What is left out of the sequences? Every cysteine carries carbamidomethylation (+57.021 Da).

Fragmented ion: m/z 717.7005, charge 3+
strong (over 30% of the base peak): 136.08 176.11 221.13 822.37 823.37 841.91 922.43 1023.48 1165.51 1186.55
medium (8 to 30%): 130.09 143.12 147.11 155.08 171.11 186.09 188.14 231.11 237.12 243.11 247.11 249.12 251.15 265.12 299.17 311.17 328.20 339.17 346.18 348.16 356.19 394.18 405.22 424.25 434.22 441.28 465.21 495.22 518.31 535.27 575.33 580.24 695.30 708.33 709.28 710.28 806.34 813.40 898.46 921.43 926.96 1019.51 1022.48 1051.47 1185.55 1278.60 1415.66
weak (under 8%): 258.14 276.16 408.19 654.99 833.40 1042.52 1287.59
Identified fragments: 147.11 -> y1, 276.16 -> y2, 434.22 -> y4, 535.27 -> y5, 695.30 -> y6, 348.16 -> y6++, 823.37 -> y7, 922.43 -> y8, 1051.47 -> y9, 1165.51 -> y10, 1278.60 -> y11, 1415.66 -> y12, 708.33 -> y12++, 813.40 -> y14++, 841.91 -> y15++, 898.46 -> y16++, 926.96 -> y17++, 1019.51 -> y19++, 171.11 -> b2, 299.17 -> b3, 356.19 -> b4, 130.09 -> y1-NH3, 258.14 -> y2-H2O, 806.34 -> y7-NH3, 833.40 -> y15-NH3++, 339.17 -> b4-NH3, 143.12 -> a2, 328.20 -> a4, 155.08 -> internal GP, 186.09 -> internal GQ, 243.11 -> internal GQG, 251.15 -> internal IH, 405.22 -> internal GPIH, 575.33 -> internal PIHLN
Proposed peptide: LGQGIGPIHLNEVQCTGTEK (confidence 99%)
Formula: C91H151N27O31S
Theoretical neutral mass: 2150.0790 Da
Protein: Lysyl oxidase homolog 2 (Loxl2, P58022)
Position in protein: 384-403
Taxon: Mus musculus
Measured neutral mass: 2150.080 Da
Residues the ladder does not order: P7-I8, G17-T18

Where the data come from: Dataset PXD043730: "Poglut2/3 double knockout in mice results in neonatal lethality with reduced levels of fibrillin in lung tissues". The sample was taken from Mus musculus. Proteins were cut into peptides with trypsin. The fragmentation method was HCD, and the measurements were made on Q Exactive.